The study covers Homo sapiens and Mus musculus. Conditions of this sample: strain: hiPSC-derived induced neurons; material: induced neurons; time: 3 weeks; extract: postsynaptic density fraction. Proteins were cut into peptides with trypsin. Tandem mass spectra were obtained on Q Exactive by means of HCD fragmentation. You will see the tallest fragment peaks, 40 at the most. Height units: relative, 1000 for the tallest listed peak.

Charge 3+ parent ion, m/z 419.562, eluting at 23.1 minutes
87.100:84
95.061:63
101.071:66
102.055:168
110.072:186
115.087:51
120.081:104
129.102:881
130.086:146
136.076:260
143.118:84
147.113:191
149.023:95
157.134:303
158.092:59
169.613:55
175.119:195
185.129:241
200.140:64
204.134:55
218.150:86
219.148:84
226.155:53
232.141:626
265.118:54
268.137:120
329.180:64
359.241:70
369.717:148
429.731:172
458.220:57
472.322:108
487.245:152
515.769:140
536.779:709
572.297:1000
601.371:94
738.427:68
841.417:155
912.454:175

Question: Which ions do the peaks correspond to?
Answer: 175.119 (y1 +R), 232.141 (y2 +G), 429.731 (y8++), 487.245 (y9++ +D), 536.779 (y10++ +V), 572.297 (y11++ +A), 185.129 (b2 +IA), 158.092 (y1-NH3), 157.134 (a2)

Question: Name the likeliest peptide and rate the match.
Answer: IAVDRVNAADGR
Chance of being right: 99%
Other possibilities: none in contention

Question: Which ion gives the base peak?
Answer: The identity of the m/z 572.297 peak is y11++: the last 11 residues (AVDRVNAADGR), charge 2+.

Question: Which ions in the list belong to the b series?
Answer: b2.